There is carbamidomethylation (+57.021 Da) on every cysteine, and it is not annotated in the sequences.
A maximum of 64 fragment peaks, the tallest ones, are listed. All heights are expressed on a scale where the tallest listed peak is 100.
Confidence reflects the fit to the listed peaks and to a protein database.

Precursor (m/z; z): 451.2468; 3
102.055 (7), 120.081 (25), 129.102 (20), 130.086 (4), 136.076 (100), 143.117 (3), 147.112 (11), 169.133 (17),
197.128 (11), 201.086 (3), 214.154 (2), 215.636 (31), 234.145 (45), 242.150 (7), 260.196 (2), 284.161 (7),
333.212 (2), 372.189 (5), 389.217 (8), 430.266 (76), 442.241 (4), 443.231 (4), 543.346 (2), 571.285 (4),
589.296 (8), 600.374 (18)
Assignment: QLFAEYGLPVSK
Conf.: very high
Runners-up: none in contention
Formula: C64H98N14O18
Theoretical neutral mass: 1350.7184 Da
Bond coverage: 9 of 11
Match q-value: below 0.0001
Source protein: Succinate--CoA ligase [ADP-forming] subunit beta (sucC, Q88FB2)
Protein positions: 10-21
Order not shown by the fragments: Q1-L2, A4-E5
Marked peaks:
ion	m/z
y1	147.11
y2	234.15
y3	333.21
y4	430.27
y4++	215.64
y5	543.35
y6	600.37
b2	242.15
b3	389.22
b5	589.30
y1-H2O	129.10
y1-NH3	130.09
b3-NH3	372.19
b4-H2O	442.24
b4-NH3	443.23
b5-H2O	571.29
a2	214.15
PV-CO internal	169.13
PV internal	197.13
AE internal	201.09
PVS internal	284.16
imm(E)	102.06
imm(F)	120.08
imm(Y)	136.08

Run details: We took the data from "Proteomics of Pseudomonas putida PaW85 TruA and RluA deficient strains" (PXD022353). Organism(s): Pseudomonas putida KT2440. The digestion used trypsin. Mass spectrometer: LTQ Orbitrap XL.